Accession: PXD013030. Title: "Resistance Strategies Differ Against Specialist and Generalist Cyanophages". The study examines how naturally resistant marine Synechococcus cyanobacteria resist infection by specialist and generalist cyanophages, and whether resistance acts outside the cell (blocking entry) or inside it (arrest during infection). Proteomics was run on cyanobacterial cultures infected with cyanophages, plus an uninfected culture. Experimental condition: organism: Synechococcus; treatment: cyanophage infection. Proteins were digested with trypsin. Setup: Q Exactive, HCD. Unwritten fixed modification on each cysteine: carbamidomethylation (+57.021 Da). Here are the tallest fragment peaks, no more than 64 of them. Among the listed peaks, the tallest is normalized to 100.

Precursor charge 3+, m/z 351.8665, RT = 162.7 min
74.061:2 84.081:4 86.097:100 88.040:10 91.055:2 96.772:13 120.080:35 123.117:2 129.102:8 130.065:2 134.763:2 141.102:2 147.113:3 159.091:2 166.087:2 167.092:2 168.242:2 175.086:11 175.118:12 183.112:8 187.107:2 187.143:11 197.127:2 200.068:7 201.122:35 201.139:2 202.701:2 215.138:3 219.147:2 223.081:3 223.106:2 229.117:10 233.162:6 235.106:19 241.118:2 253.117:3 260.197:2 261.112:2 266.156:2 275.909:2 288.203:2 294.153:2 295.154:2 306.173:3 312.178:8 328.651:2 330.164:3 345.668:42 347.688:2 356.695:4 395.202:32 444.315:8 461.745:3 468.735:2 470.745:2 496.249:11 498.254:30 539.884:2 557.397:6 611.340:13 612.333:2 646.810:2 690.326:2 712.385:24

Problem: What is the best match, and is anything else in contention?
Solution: LDLTIWHR
How sure: 99%

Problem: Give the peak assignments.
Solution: imm. T (74.061), imm. L/I (86.097), imm. D (88.040), imm. W (159.091), y1 (175.118), internal-LT-CO (187.143), internal-LT-H2O (197.127), a2 (201.122), internal-LT (215.138), b2 (229.117), y3-NH3++ (241.118), y2-NH3 (295.154), y4++ (306.173), y2 (312.178), internal-DLT (330.164), y5-H2O++ (347.688), y5++ (356.695), y7-H2O++ (461.745), y7++ (470.745), y3 (498.254), y4 (611.340), y5 (712.385)

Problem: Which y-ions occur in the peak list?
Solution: y1, y2, y3, y4, y5 and y7.

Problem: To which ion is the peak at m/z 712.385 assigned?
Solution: m/z: 712.385 | Ion: y5 | Description: the last 5 residues (TIWHR), charge 1+

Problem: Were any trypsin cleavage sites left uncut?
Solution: Missed cleavages: none.